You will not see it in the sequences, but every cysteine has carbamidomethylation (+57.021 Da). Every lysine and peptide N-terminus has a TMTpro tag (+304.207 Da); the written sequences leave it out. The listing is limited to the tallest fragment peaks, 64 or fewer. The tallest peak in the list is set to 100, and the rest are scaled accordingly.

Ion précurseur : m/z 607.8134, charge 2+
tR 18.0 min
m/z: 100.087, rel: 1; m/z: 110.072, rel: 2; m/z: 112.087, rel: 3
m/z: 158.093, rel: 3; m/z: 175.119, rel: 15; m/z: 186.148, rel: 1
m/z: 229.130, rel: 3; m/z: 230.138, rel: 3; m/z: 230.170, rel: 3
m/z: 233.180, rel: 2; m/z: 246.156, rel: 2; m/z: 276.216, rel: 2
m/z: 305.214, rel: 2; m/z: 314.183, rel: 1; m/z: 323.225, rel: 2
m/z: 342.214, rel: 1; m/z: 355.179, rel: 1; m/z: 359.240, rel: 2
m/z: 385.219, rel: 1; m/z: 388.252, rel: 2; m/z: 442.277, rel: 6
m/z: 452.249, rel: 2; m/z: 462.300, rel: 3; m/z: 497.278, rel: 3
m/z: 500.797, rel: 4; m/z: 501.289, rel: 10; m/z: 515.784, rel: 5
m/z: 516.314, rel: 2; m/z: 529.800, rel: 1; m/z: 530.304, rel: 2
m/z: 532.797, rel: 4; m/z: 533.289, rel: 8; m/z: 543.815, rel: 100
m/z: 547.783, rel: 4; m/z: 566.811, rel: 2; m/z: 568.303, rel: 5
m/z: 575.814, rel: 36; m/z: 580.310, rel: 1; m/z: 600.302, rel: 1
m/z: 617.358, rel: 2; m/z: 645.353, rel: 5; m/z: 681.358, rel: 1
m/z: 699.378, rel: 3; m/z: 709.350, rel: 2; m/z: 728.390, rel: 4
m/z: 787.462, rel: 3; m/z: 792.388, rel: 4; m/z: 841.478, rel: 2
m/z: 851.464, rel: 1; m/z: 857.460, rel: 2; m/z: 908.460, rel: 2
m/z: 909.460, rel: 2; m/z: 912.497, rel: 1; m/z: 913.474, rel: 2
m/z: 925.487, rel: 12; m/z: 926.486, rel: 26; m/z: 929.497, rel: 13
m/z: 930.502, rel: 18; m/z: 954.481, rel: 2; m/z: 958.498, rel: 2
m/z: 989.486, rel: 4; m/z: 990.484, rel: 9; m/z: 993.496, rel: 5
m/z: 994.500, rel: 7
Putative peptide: M(+15.99)QEM(+15.99)IAR - very likely, 90%
Chemical formula: C43[13C]7H88N12[15N]2O16S2; Calculated mass: 1213.6120 Da; Matched intensity: 24%; Bond coverage: 6 of 6; Source protein: Septin-2 (SEPTIN2, Q15019); Position in protein: 332-338; Protein's organism: Homo sapiens; Neutral mass: 1213.612 Da
Fragment matches:
| m/z | ion |
|---|---|
| 175.119 | y1+ |
| 246.156 | y2+ |
| 359.240 | y3+ |
| 452.249 | b1+ |
| 580.310 | b2+ |
| 709.350 | b3+ |
| 158.093 | y1-NH3+ |
| 229.130 | y2-NH3+ |
| 342.214 | y3-NH3+ |
| 442.277 | y4-CH4SO+ |
| 699.378 | y6-CH4SO+ |
| 645.353 | b3-CH4SO+ |
| 792.388 | b4-CH4SO+ |
| 681.358 | a3+ |
| 575.814 | parent-CH4SO++ |
| 112.087 | imm R-NH3 |
| 305.214 | cleaved tag |

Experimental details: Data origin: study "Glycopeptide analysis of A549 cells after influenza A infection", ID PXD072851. Host proteins cross-linked to influenza A haemagglutinin were knocked down by siRNA in A549 cells, and the effect on the host proteome and on haemagglutinin glycosylation after infection was measured. Full proteome and glycopeptide-enriched samples were TMT-labelled, pooled and pre-fractionated before LC-MS/MS; these runs are full-proteome fractions of one TMT set. Sample conditions: organism: Homo sapiens; influenza A virus; strain: A549; material: cells; fraction: F14. Enzyme used for proteolysis: trypsin. Fragmented using HCD.